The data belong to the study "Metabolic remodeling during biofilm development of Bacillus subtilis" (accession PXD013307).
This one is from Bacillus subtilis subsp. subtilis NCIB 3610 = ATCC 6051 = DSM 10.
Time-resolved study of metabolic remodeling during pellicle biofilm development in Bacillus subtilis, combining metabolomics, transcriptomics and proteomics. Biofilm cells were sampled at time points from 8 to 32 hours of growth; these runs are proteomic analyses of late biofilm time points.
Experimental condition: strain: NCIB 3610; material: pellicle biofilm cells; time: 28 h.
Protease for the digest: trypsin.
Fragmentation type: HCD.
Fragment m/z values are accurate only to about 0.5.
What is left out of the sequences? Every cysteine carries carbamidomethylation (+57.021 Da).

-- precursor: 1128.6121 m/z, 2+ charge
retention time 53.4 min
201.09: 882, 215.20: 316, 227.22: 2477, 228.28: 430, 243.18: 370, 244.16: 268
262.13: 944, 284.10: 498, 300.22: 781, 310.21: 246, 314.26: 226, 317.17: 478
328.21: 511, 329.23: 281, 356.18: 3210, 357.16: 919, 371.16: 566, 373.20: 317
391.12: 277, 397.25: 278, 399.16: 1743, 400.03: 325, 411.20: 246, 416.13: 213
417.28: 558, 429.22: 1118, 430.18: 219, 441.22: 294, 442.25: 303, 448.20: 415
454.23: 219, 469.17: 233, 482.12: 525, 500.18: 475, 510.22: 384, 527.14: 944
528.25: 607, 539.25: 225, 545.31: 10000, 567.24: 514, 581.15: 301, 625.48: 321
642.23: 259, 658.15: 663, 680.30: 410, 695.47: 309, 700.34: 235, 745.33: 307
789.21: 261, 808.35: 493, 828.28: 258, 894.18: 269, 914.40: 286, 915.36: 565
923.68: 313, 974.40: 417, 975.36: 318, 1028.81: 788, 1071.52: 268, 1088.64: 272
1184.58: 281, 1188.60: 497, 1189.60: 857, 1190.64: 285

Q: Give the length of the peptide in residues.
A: The peptide has 21 residues.

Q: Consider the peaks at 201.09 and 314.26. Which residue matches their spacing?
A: The distance between the peaks is 113.17, which fits the residue mass of leucine or isoleucine (L/I), 113.08.

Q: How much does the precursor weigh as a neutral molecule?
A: The expression (m/z − 1.00728) × 2 evaluates to 2255.210 Da.

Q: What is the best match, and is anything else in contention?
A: TVIDVNFDKPVISGLIPGEDK (99%)

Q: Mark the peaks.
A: [(262.13, "y2"), (391.12, "y3"), (448.20, "y4"), (545.31, "y5"), (828.28, "y8"), (915.36, "y9"), (201.09, "b2"), (314.26, "b3"), (429.22, "b4"), (642.23, "b6"), (373.20, "y3-H2O"), (527.14, "y5-H2O"), (411.20, "b4-H2O"), (510.22, "b5-H2O")]

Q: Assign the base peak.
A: The ion at m/z 545.31 is y5, corresponding to the last 5 residues (PGEDK), charge 1+.

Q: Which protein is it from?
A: Bacillopeptidase F (bpr, P16397), residues 1319 to 1339.

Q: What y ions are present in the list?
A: y2, y3, y4, y5, y8 and y9.